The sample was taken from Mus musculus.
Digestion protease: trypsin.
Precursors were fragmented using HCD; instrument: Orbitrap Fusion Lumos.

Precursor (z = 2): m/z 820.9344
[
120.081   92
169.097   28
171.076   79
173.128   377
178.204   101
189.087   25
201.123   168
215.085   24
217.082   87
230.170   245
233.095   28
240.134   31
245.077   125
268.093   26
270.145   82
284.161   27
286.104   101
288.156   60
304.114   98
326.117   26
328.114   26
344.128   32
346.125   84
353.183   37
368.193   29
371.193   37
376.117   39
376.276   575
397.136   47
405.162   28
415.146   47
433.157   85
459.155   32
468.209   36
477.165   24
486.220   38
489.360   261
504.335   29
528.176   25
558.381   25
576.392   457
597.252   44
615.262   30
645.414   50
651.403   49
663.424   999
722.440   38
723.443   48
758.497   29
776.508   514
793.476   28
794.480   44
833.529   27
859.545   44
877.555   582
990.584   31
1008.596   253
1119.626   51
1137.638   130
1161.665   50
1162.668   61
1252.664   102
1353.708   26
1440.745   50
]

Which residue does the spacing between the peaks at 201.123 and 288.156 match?
The match is serine (S): gap 87.033, residue mass 87.032.

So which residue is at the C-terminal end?
The residue is lysine (K).

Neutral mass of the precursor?
With 1.00728 as the proton mass, (m/z − 1.00728) × 2 = 1639.854 Da.

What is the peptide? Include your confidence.
1. SLSTDEMTLSSLK(+229.16)	very strong, 99%

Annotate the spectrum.
int ST-H2O (171.08); a_2+ (173.13); int ST (189.09); b_2+ (201.12); int MT-H2O (215.09); int TD (217.08); intact tag (230.17); int MT (233.10); int DE (245.08); b_3-H2O+ (270.15); int STD-H2O (286.10); b_3+ (288.16); int STD (304.11); int TDE-H2O (328.11); int TDE (346.13); b_4-H2O+ (371.19); int DEM (376.12); y_1+ (376.28); int STDE (433.16); int TDEM (477.17); b_5-H2O+ (486.22); y_2+ (489.36); y_3-H2O+ (558.38); y_3+ (576.39); b_6-H2O+ (615.26); y_4-H2O+ (645.41); y_4+ (663.42); y_5-H2O+ (758.50); y_5+ (776.51); y_6-H2O+ (859.55); y_6+ (877.56); y_7-H2O+ (990.58); y_7+ (1008.60); y_8-H2O+ (1119.63); y_8+ (1137.64); y_9+ (1252.66); y_10+ (1353.71); y_11+ (1440.75)